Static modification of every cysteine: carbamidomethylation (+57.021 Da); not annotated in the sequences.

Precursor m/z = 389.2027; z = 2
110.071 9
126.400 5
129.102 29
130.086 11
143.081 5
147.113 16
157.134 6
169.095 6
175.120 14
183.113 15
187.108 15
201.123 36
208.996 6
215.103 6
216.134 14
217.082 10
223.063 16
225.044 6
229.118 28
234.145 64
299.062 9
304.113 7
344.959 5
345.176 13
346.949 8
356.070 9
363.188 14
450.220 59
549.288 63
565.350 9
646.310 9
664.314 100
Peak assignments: y6 (664.314); y2 (234.145); y5 (549.288); y4 (450.220); a2 (201.123); y1-H2O (129.102); b2 (229.118); y1 (147.113); internal-VS (187.108); y3 (363.188); y2-H2O (216.134); y3-H2O (345.176); y1-NH3 (130.086); internal-SE (217.082); y6-H2O (646.310); internal-SES (304.113); internal-DV (215.103)
Putative IDs:
- LDVSESK (almost certain, 99%)
Modified residues: none | Molecular formula: C32H56N8O14 | Share of listed intensity explained: 80% | Bond coverage: 6 of 6 | Neutral mass: 776.391 Da | Stretches of unproven order: none

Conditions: Sample species: Saccharomyces cerevisiae. Sample conditions: material: mitochondria. For digestion, trypsin was used. The peptides were measured on Orbitrap Exploris 480.